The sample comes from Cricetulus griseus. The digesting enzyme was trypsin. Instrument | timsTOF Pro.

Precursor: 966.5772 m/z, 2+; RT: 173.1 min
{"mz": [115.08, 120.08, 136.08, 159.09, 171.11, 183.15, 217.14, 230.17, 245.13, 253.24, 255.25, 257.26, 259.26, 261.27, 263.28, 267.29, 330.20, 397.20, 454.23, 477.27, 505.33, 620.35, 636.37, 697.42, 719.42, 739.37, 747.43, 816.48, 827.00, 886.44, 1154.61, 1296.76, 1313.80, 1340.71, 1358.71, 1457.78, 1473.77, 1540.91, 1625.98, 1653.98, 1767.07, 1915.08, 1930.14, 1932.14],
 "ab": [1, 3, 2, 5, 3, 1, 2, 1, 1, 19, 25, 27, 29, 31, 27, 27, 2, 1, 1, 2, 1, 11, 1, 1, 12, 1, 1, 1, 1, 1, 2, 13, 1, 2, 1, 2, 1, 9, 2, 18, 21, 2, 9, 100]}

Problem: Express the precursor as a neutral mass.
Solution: 1931.140 Da, the result of (m/z minus 1.00728) times 2.

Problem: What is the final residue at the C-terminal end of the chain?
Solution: F (phenylalanine).

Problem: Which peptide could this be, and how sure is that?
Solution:
1) [+304.2071]-SLDPFK[+304.2071]PFIIF	confident, 99%

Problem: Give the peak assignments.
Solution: immonium F (120.08) | b2 (505.33) | b3 (620.35) | y5 (636.37) | b7^2+ (697.42) | b6 (1296.76) | b8 (1540.91) | a9 (1625.98) | b9 (1653.98) | b10 (1767.07) | precursor (1932.14)

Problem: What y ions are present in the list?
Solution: y5.

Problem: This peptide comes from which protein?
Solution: Prolow-density lipoprotein receptor-related protein 1 (Lrp1, A0A8C2LX46), residues 1264 to 1274 (not unique: other genes encoding it, 1).

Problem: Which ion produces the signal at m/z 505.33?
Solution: mz=505.33; ion=b2; description=the first 2 residues (SL), charge 1+